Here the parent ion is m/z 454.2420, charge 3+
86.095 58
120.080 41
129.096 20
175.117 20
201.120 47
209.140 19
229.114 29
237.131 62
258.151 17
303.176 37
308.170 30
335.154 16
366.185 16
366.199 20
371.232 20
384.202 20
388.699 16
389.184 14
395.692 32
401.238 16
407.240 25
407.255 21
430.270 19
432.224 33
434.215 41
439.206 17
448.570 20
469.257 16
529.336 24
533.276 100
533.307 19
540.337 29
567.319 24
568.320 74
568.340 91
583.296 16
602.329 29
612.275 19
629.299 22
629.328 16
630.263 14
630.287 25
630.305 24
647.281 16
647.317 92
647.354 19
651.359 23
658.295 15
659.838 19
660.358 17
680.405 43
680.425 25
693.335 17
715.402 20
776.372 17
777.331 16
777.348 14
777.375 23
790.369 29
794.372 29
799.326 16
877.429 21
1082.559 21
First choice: GSIIISPC[Carbamidomethyl]VVC[Carbamidomethyl]R (99%)
Monoisotopic mass: 1359.7003 Da
Protein match: DnaJ homolog subfamily A member 3, mitochondrial (DNAJA3, Q96EY1)
Location: 282-293
Taxon: Homo sapiens
Order taken from the database: G1-I4, P7-C8
Fragment matches:
ion	m/z
Imm-L/I	86.095
y1	175.117
y2	335.154
b4	371.232
y6²⁺	395.692
y3	434.215
y7²⁺	439.206
prec-NH3³⁺	448.570
y4	533.276
y6	790.369

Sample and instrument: Sample source (organism): Homo sapiens. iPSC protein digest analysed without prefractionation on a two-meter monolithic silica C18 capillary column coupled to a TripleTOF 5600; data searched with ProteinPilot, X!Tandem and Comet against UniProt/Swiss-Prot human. Sample details: strain: 414C2 induced pluripotent stem cell line; material: cells. Proteolytic enzyme: trypsin. For these measurements the instrument was TripleTOF 5600.